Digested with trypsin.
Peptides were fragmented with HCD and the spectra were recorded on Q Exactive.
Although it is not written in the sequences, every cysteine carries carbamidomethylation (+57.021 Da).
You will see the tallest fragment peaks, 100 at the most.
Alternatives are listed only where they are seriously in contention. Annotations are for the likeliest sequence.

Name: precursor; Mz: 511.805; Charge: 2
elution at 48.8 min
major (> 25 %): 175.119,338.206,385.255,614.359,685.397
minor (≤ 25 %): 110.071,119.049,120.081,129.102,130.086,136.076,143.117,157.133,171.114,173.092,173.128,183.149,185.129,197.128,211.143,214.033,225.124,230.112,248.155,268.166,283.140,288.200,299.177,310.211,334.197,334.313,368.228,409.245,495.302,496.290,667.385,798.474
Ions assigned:
ion	m/z
y1	175.119
y2	288.200
y3	385.255
y5	614.359
y6	685.397
y7	798.474
b2	225.124
b3	338.206
b4	409.245
y3-NH3	368.228
y4-H2O	495.302
y4-NH3	496.290
y6-H2O	667.385
y6-H2O++	334.197
a2	197.128
a3	310.211
internal LA-CO	157.133
internal AT	173.092
internal PL-CO	183.149
internal LA	185.129
internal PL	211.143
internal TQ	230.112
Interpretation: [Gln->pyro-Glu]-QLLATQPLR (99%)
Modifications: cyclisation to pyroglutamate on the N-terminus | Molecular formula: C46H79N13O13 | Calculated mass: 1021.5920 Da | Backbone bonds with an ion: 6 of 8 | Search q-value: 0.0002 | Measured neutral mass: 1021.595 Da